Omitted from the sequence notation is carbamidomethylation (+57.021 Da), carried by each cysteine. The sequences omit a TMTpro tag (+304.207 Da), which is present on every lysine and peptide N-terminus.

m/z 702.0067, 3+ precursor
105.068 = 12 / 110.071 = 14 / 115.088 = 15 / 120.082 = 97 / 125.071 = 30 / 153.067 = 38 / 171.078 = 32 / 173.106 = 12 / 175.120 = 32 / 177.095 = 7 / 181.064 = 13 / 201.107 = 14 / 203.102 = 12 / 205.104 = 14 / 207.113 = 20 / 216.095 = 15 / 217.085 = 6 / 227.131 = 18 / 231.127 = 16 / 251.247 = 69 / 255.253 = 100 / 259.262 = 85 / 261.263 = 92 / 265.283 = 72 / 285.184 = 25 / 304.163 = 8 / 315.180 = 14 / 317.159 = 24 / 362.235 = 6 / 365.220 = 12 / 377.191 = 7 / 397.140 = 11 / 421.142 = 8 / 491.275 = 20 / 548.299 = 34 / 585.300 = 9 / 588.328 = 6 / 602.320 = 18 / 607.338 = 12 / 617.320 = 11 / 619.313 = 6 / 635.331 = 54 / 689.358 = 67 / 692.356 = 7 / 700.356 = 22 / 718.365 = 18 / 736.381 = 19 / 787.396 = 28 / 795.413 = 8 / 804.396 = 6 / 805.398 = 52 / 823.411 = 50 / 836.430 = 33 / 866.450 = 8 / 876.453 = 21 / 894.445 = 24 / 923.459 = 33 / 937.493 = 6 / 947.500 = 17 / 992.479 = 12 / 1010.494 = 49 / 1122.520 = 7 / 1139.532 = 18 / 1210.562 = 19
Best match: GEGSTSAAESSFSQEVAR
Chance of being right: 0.99
Next best: n/a
Modifications: only the fixed ones
Formula: C80[13C]7H139N23[15N]2O35
Monoisotopic mass: 2103.0041 Da
Mass error: -2.8 ppm
Explained intensity: 43%
Backbone bonds with an ion: 14 of 17
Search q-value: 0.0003
Precursor neutral mass: 2102.998 Da
Stretches of unproven order: Q14-A17
Peak assignments:
120.08 → F immonium
175.12 → y(1)
362.24 → b(1)
491.28 → b(2)
548.30 → b(3)
585.30 → y(5)-NH3
602.32 → y(5)
607.34 → a(4)
617.32 → b(4)-H2O
635.33 → b(4)
689.36 → y(6)
718.37 → b(5)-H2O
736.38 → b(5)
795.41 → a(6)
805.40 → b(6)-H2O
823.41 → b(6)
836.43 → y(7)
866.45 → a(7)
894.45 → b(7)
923.46 → y(8)
992.48 → y(9)-H2O
1010.49 → y(9)
1122.52 → y(10)-NH3
1139.53 → y(10)
1210.56 → y(11)

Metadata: Organism: Cricetulus griseus. Recorded for this sample: run type: fraction series; strain: CHO-K1 GS; material: cells; extract: tryptic peptides, high pH reversed-phase fraction; fraction: fraction 1. Protease for the digest: trypsin. Measured on timsTOF Pro.